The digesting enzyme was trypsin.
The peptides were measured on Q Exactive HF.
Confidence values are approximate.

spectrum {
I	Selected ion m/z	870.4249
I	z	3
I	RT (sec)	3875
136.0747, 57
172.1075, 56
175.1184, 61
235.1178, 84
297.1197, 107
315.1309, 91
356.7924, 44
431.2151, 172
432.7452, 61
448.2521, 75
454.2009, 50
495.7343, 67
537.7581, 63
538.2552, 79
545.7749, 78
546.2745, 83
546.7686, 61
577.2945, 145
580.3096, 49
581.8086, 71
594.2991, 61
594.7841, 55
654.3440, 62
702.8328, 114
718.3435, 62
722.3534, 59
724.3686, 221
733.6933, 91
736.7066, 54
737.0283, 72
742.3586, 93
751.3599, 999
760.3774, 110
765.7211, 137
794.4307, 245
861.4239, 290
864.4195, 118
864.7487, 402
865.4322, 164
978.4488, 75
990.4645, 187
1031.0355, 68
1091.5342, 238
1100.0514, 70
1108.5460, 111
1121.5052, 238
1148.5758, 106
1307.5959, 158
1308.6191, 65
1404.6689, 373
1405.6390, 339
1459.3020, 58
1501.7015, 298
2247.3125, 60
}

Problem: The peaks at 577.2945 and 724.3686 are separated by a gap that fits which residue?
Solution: Delta = 147.0741; match: phenylalanine (F) (residue mass 147.0684).

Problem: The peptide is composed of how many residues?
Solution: Peptide length = 23 residues.

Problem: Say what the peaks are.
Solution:
751.3599  y(13)²⁺
864.7487  precursor-NH3³⁺
1404.6689  y(12)
1501.7015  y(13)
861.4239  y(7)
1121.5052  y(9)
1091.5342  b(10)-NH3
724.3686  y(6)
990.4645  y(8)
431.2151  y(7)²⁺
1307.5959  y(11)
577.2945  y(5)
765.7211  y(20)³⁺
864.4195  precursor-H2O³⁺
702.8328  y(12)²⁺
1108.5460  b(10)
297.1197  b(3)-H2O
742.3586  y(13)-H2O²⁺
315.1309  b(3)
235.1178  internal PH
546.2745  b(10)-NH3²⁺
545.7749  b(10)-H2O²⁺
448.2521  y(4)
978.4488  b(9)-NH3
495.7343  y(8)²⁺
175.1184  y(1)
594.2991  b(11)-H2O²⁺
172.1075  a(2)

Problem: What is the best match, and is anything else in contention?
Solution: QADPHGKFNLPPSVMEHFETATR (99%)